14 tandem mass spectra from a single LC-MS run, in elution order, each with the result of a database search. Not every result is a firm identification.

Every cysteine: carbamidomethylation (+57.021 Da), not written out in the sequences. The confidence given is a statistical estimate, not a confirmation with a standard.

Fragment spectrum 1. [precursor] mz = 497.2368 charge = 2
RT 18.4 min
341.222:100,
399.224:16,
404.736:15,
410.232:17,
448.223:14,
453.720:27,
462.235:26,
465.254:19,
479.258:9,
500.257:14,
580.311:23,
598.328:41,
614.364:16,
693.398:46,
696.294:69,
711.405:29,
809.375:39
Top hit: SPITSS(+79.97)PPK, 85%; SPITS(+79.97)SPPK, 10%
Share of listed intensity explained: 57%
Protein: Protein lin-52 homolog (LIN52, Q52LA3)
Peaks accounted for for the leading candidate:
- 341.22: y3
- 696.29: y6
- 809.38: y7
- 453.72: y8^2
- 399.22: b4
- 711.41: y7-H3PO4
- 404.74: y8-H3PO4^2

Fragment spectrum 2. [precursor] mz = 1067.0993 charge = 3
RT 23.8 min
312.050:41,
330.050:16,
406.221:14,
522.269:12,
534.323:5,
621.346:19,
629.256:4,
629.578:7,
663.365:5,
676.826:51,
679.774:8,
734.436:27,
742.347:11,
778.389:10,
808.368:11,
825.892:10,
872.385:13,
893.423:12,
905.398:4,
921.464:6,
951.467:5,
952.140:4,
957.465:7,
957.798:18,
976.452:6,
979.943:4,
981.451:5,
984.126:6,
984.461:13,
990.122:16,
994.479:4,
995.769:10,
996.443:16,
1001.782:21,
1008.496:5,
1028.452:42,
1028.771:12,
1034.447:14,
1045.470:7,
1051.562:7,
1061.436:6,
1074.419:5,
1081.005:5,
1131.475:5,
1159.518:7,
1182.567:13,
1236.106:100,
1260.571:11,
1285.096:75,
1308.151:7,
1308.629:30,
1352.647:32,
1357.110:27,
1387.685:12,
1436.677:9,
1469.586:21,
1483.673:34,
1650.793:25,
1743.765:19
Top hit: KQQHVISTEEGDMMETNS(+79.97)T(+79.97)DDEKSTAK, 80%; KQQHVISTEEGDMMET(+79.97)NS(+79.97)TDDEKSTAK, 15%; KQQHVISTEEGDMMET(+79.97)NST(+79.97)DDEKSTAK, 5%
Protein: Histone deacetylase complex subunit SAP130 (SAP130, Q9H0E3)
Peaks accounted for for the leading candidate:
- 534.32: y5
- 663.37: y6
- 778.39: y7
- 893.42: y8
- 1074.42: y9
- 522.27: b4
- 621.35: b5
- 734.44: b6
- 1051.56: b9
- 1352.65: b12
- 676.83: b12^2
- 1483.67: b13
- 742.35: b13^2
- 1743.77: b15
- 872.39: b15^2
- 979.94: b17^2
- 976.45: y9-H3PO4
- 629.26: y11-H3PO4^2
- 679.77: y12-H3PO4^2
- 1034.45: precursor-H3PO4^3
- 1061.44: precursor-NH3^3

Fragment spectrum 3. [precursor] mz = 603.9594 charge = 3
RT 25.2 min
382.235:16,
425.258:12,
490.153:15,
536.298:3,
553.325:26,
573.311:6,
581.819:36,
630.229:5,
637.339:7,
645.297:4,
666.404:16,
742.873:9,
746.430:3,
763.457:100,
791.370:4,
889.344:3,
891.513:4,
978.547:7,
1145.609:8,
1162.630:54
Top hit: ASPS(+79.97)PQPSSQPLQIHR, 50%; AS(+79.97)PSPQPSSQPLQIHR, 35%
Protein: Echinoderm microtubule-associated protein-like 4 (EML4, Q9HC35)
Peaks accounted for for the leading candidate:
- 425.26: y3
- 553.33: y4
- 666.40: y5
- 763.46: y6
- 382.24: y6^2
- 891.51: y7
- 978.55: y8
- 1162.63: y10
- 581.82: y10^2
- 536.30: y4-NH3
- 746.43: y6-NH3
- 1145.61: y10-NH3
- 573.31: y10-NH3^2
- 637.34: y11-NH3^2
- 630.23: b6-H2O

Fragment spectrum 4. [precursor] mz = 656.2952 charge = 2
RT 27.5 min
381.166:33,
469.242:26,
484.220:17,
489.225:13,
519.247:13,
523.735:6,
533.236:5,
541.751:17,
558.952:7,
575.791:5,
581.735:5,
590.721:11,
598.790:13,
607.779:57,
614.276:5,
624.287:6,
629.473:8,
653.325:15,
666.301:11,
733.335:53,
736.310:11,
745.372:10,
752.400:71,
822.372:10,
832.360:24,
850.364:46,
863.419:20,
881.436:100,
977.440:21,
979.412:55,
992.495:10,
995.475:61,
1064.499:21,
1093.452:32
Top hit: KS(+79.97)PSSPSVENSI, 45%; KSPSS(+79.97)PSVENSI, 40%; KSPS(+79.97)SPSVENSI, 15%
Peaks accounted for for the leading candidate:
- 745.37: y7
- 850.36: b8
- 979.41: b9
- 1093.45: b10
- 469.24: b5-H3PO4
- 653.33: b7-H3PO4
- 752.40: b8-H3PO4
- 832.36: b8-H2O
- 881.44: b9-H3PO4
- 995.48: b10-H3PO4
- 541.75: b11-H3PO4^2
- 581.74: b11-H2O^2
- 822.37: a8
- 614.28: internal PSVENS

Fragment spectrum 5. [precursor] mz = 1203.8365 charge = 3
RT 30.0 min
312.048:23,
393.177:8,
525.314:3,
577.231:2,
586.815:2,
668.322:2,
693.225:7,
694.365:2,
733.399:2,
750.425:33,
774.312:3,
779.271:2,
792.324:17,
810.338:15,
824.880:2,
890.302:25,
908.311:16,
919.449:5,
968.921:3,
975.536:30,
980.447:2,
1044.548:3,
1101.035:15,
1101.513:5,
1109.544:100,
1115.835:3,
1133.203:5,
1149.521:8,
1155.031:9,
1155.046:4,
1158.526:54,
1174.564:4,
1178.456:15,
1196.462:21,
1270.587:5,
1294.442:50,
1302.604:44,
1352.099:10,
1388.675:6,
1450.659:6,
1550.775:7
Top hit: HS(+79.97)SVSDSQPCEPPSVGTEYSQGAS(+79.97)PQPQHQLK, 45%; HSS(+79.97)VSDSQPCEPPSVGTEYSQGAS(+79.97)PQPQHQLK, 30%; HSSVS(+79.97)DSQPCEPPSVGTEYSQGAS(+79.97)PQPQHQLK, 15%
Protein: Homeobox protein cut-like 1 (CUX1, P39880)
Peaks accounted for for the leading candidate:
- 525.31: y4
- 750.43: y6
- 975.54: y8
- 1270.59: y11
- 824.88: y14^2
- 1158.53: y21^2
- 693.23: b6
- 908.31: b8
- 1294.44: b11
- 733.40: y6-NH3
- 1044.55: y9-H3PO4
- 586.82: y11-H3PO4^2
- 694.37: y13-H3PO4^2
- 1550.78: y14-H3PO4
- 919.45: y17-H3PO4^2
- 1101.51: y20-NH3^2
- 1109.54: y21-H3PO4^2
- 1149.52: y21-H2O^2
- 1302.60: y24-H3PO4^2
- 810.34: b8-H3PO4
- 890.30: b8-H2O
- 1196.46: b11-H3PO4

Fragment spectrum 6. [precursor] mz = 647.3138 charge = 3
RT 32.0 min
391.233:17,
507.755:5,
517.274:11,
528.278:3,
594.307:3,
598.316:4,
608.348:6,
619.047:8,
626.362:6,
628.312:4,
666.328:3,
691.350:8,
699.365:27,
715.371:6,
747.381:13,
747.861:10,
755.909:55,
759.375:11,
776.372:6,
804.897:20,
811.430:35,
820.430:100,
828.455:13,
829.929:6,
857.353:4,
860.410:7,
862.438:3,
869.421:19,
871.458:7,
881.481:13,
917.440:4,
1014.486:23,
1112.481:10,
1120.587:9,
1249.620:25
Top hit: TTEINRLPSANQGS(+79.97)PFK, 99%
Share of listed intensity explained: 68%
Protein: N-acetyltransferase ESCO2 (ESCO2, Q56NI9)
Peaks accounted for:
- 391.23: y3
- 857.35: y7
- 1112.48: y10
- 804.90: y14^2
- 869.42: y15^2
- 715.37: b6
- 828.46: b7
- 517.27: y5-H3PO4
- 759.38: y7-H3PO4
- 917.44: y9-H3PO4
- 507.76: y10-H3PO4^2
- 699.37: y13-H3PO4^2
- 755.91: y14-H3PO4^2
- 820.43: y15-H3PO4^2
- 860.41: y15-H2O^2
- 811.43: b7-NH3

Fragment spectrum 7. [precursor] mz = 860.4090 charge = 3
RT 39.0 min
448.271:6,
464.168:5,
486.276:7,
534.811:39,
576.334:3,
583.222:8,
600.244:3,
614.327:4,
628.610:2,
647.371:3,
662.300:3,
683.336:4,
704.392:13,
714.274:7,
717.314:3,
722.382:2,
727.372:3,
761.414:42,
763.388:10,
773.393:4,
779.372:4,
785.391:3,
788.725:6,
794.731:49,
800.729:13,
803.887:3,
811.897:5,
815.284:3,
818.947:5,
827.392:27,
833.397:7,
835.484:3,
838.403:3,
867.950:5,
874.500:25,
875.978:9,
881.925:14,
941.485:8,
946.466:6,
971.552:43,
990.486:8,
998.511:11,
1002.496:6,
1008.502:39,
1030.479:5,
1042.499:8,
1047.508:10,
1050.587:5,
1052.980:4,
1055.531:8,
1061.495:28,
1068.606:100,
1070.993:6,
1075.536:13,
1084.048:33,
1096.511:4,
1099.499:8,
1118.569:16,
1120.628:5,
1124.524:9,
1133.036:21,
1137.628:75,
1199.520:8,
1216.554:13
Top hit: GAWGNNMNSGLNKS(+79.97)PPLGGAQTISK, 85%; GAWGNNMNS(+79.97)GLNKSPPLGGAQTISK, 15%
Share of listed intensity explained: 59%
Protein: Friend leukemia integration 1 transcription factor (FLI1, Q01543)
Peaks accounted for for the leading candidate:
- 448.27: y4
- 576.33: y5
- 647.37: y6
- 704.39: y7
- 761.41: y8
- 874.50: y9
- 971.55: y10
- 486.28: y10^2
- 1068.61: y11
- 534.81: y11^2
- 867.95: y17^2
- 990.49: y19^2
- 1047.51: y20^2
- 1133.04: y22^2
- 600.24: b6
- 1050.59: y11-H2O
- 1137.63: y12-H3PO4
- 818.95: y17-H3PO4^2
- 875.98: y18-H3PO4^2
- 941.49: y19-H3PO4^2
- 998.51: y20-H3PO4^2
- 1055.53: y21-H3PO4^2
- 1084.05: y22-H3PO4^2
- 1124.52: y22-NH3^2
- 583.22: b6-NH3
- 714.27: b7-NH3

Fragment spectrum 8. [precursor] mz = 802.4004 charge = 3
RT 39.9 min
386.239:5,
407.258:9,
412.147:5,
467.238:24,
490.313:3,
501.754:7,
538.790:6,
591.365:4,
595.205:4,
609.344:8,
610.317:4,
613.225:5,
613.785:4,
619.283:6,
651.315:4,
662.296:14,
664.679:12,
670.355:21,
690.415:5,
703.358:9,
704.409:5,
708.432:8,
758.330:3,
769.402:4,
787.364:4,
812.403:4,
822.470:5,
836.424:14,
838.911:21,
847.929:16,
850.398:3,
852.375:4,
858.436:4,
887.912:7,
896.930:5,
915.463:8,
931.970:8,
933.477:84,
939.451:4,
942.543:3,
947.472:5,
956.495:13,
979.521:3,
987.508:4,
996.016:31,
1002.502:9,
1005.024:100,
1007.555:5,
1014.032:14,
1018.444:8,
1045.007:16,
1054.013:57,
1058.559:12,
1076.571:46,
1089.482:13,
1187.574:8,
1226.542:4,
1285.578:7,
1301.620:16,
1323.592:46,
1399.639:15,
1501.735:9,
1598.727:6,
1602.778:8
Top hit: NALPPVLTTVNGQS(+79.97)PPEHSAPAK, 99%
Share of listed intensity explained: 47%
Protein: La-related protein 1 (LARP1, Q6PKG0)
Peaks accounted for:
- 386.24: y4
- 836.42: y8
- 933.48: y9
- 467.24: y9^2
- 1054.01: y20^2
- 915.46: y9-H2O
- 1002.50: y10-H3PO4
- 501.75: y10-H3PO4^2
- 1187.57: y12-H3PO4
- 1301.62: y13-H3PO4
- 651.32: y13-H3PO4^2
- 1501.74: y15-H3PO4
- 1602.78: y16-H3PO4
- 858.44: y17-H3PO4^2
- 956.50: y19-H3PO4^2
- 1005.02: y20-H3PO4^2
- 1045.01: y20-H2O^2
- 619.28: internal PPEHSA

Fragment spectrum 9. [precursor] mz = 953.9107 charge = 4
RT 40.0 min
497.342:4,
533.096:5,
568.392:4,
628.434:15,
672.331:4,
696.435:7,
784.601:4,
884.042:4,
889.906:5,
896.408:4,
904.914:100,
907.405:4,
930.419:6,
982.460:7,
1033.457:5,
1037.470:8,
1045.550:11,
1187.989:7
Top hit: KAALLAQY(+79.97)ADVTDEEDEADEKDDSGATTM(+15.99)NIGSDK, 15%; KAALLAQYADVTDEEDEADEKDDS(+79.97)GATTM(+15.99)NIGSDK, 15%; KAALLAQYADVTDEEDEADEKDDSGATTM(+15.99)NIGS(+79.97)DK, 10%; KAALLAQYADVT(+79.97)DEEDEADEKDDSGATTM(+15.99)NIGSDK, 5%
Peaks accounted for for the leading candidate:
- 982.46: y9
- 497.34: b5
- 568.39: b6
- 696.44: b7
- 907.41: b16^2

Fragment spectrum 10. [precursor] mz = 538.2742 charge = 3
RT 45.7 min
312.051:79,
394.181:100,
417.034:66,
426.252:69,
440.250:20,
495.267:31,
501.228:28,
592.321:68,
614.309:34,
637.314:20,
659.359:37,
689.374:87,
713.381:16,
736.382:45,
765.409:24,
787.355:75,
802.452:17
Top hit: AGDSAVLVLPPS(+79.97)PGPR, 90%
Share of listed intensity explained: 64%
Protein: PDZ and LIM domain protein 2 (PDLIM2, Q96JY6)
Peaks accounted for:
- 426.25: y4
- 787.36: y7
- 394.18: y7^2
- 501.23: b6
- 614.31: b7
- 713.38: b8
- 495.27: y5-H3PO4
- 592.32: y6-H3PO4
- 689.37: y7-H3PO4
- 802.45: y8-H3PO4

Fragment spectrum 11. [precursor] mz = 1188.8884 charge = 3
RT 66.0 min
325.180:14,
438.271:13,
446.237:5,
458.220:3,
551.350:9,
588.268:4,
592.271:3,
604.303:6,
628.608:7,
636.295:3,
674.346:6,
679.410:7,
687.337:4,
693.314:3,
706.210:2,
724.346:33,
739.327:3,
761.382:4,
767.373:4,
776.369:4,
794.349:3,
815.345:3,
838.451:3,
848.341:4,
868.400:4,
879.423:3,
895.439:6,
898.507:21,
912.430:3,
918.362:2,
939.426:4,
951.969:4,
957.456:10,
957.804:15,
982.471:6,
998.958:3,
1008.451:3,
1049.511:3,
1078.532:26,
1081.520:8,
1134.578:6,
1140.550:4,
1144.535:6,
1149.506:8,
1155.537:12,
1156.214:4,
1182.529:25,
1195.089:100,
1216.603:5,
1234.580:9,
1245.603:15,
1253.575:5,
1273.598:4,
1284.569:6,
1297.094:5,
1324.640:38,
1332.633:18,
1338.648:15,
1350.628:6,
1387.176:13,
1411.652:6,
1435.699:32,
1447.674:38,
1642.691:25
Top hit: ESLPTS(+79.97)PPWTPGASRPPSSLDGWVSPGPWEPGR, 40%; ES(+79.97)LPTSPPWTPGASRPPSSLDGWVSPGPWEPGR, 25%; ESLPT(+79.97)SPPWTPGASRPPSSLDGWVSPGPWEPGR, 20%
Protein: Isoform 2 of Synaptopodin (SYNPO, Q8N3V7-2)
Peaks accounted for for the leading candidate:
- 895.44: y8
- 982.47: y9
- 1324.64: y12
- 912.43: y17^2
- 1195.09: y23^2
- 1245.60: y24^2
- 1338.65: y25^2
- 1387.18: y26^2
- 1435.70: y27^2
- 724.35: y6-NH3

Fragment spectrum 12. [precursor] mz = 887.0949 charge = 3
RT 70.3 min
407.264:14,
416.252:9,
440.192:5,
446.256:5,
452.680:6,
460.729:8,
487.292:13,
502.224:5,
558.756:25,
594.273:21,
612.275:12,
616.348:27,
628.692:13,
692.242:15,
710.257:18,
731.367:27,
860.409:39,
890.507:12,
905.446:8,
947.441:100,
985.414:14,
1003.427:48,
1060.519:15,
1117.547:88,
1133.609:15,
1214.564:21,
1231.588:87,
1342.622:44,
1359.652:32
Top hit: S(+79.97)PSWTAPPVIALQNGLSEDEALQR, 70%; SPS(+79.97)WTAPPVIALQNGLSEDEALQR, 20%; SPSWT(+79.97)APPVIALQNGLSEDEALQR, 5%
Protein: AN1-type zinc finger protein 2B (ZFAND2B, Q8WV99)
Peaks accounted for for the leading candidate:
- 731.37: y6
- 860.41: y7
- 947.44: y8
- 1060.52: y9
- 1117.55: y10
- 1231.59: y11
- 1359.65: y12
- 710.26: b6
- 1003.43: b9
- 1214.56: y11-NH3
- 1342.62: y12-NH3
- 440.19: b4-H3PO4
- 612.28: b6-H3PO4
- 692.24: b6-H2O
- 905.45: b9-H3PO4
- 985.41: b9-H2O
- 407.26: internal PPVI

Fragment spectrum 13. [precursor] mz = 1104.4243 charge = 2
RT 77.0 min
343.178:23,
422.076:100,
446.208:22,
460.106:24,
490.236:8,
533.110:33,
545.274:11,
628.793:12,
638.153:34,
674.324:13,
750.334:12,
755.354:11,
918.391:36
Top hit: VGWFPANYVEEDYSEY(+79.97)C, 90%
Share of listed intensity explained: 65%
Protein: Proto-oncogene vav (VAV1, P15498)
Peaks accounted for:
- 422.08: y2
- 638.15: y4
- 343.18: b3
- 490.24: b4
- 533.11: y3-H2O
- 755.35: b7-NH3
- 545.27: internal PANYV

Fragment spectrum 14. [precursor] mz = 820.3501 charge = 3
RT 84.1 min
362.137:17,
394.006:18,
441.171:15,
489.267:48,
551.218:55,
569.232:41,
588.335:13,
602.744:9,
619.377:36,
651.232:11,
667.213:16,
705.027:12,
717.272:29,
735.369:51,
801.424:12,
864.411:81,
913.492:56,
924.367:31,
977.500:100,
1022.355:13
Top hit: QQDS(+79.97)QPEEVM(+15.99)DVLEM(+15.99)VENVK, 90%
Share of listed intensity explained: 69%
Protein: Pinin (PNN, Q9H307)
Peaks accounted for:
- 489.27: y4
- 588.34: y5
- 735.37: y6
- 864.41: y7
- 977.50: y8
- 667.21: b5
- 1022.36: b8
- 441.17: b4-H3PO4
- 569.23: b5-H3PO4
- 924.37: b8-H3PO4
- 362.14: internal VM(+15.99)D
- 717.27: internal PEEVM(+15.99)D

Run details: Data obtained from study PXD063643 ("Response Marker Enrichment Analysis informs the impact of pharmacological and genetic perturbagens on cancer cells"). The origin of the sample is Homo sapiens. Conditions of this sample: strain: P31/FUJ; material: acute myeloid leukaemia cell line cells; health: acute myeloid leukaemia; treatment: cytarabine; dose: 2 µM; time: 24 h; extract: phosphopeptide enrichment (TiO2). The enzyme used for digestion was trypsin. The data come from Q Exactive.